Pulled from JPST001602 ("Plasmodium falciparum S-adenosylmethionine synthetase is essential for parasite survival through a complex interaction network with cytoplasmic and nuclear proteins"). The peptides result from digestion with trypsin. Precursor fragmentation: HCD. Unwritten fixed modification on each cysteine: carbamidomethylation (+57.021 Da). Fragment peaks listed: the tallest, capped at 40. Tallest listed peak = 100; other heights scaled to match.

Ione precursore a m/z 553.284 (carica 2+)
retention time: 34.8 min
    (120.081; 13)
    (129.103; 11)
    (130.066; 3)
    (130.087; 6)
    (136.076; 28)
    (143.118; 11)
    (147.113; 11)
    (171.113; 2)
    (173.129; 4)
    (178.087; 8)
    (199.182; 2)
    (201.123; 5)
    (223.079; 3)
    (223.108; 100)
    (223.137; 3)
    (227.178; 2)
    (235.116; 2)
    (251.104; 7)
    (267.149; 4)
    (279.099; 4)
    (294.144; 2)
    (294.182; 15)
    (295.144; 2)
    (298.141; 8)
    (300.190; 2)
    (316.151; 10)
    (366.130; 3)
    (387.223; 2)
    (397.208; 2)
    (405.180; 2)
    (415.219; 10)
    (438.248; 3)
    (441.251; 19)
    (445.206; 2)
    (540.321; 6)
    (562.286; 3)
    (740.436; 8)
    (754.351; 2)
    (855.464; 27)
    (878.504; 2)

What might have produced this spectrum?
* SYDSLVFFK (near certain)

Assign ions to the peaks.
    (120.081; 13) imm. F
    (129.103; 11) y1-H2O
    (130.066; 3) n/a
    (130.087; 6) y1-NH3
    (136.076; 28) imm. Y
    (143.118; 11) n/a
    (147.113; 11) y1
    (171.113; 2) n/a
    (173.129; 4) internal SL-CO
    (178.087; 8) n/a
    (199.182; 2) n/a
    (201.123; 5) internal SL
    (223.079; 3) n/a
    (223.108; 100) a2
    (223.137; 3) n/a
    (227.178; 2) n/a
    (235.116; 2) n/a
    (251.104; 7) b2
    (267.149; 4) internal FF-CO
    (279.099; 4) internal YD
    (294.144; 2) n/a
    (294.182; 15) y2
    (295.144; 2) internal FF
    (298.141; 8) internal DSL-H2O
    (300.190; 2) internal SLV
    (316.151; 10) internal DSL
    (366.130; 3) b3
    (387.223; 2) n/a
    (397.208; 2) n/a
    (405.180; 2) n/a
    (415.219; 10) internal DSLV
    (438.248; 3) n/a
    (441.251; 19) y3
    (445.206; 2) n/a
    (540.321; 6) y4
    (562.286; 3) n/a
    (740.436; 8) y6
    (754.351; 2) n/a
    (855.464; 27) y7
    (878.504; 2) n/a